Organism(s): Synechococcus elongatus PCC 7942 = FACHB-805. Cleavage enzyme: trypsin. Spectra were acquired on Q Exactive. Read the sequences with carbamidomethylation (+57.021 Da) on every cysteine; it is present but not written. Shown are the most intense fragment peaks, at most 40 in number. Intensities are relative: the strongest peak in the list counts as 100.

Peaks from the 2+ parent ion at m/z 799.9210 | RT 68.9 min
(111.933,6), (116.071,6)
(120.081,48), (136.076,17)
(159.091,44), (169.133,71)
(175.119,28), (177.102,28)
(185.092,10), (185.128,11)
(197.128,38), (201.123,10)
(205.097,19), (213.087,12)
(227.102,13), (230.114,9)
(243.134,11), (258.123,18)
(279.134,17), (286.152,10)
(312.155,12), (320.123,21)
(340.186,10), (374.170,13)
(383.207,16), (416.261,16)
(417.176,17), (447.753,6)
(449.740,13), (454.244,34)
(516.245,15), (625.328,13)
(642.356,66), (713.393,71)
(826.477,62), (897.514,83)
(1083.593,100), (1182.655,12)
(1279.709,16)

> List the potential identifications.
GFDPVWAIAPELQR
Est. probability: 0.99

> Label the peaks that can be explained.
imm(F) 120.081; imm(W) 159.091; int. PV-CO 169.133; y1 175.119; a2 177.102; int. DP-CO 185.092; int. AI 185.128; int. PV 197.128; b2 205.097; int. DP 213.087; int. PE 227.102; int. EL 243.134; int. WA 258.123; y2-NH3 286.152; int. DPV 312.155; b3 320.123; int. PEL 340.186; int. PVW 383.207; y3 416.261; b4 417.176; int. PVWA 454.244; b5 516.245; y5-NH3 625.328; y5 642.356; y6 713.393; y7 826.477; y8 897.514; y9 1083.593; y10 1182.655; y11 1279.709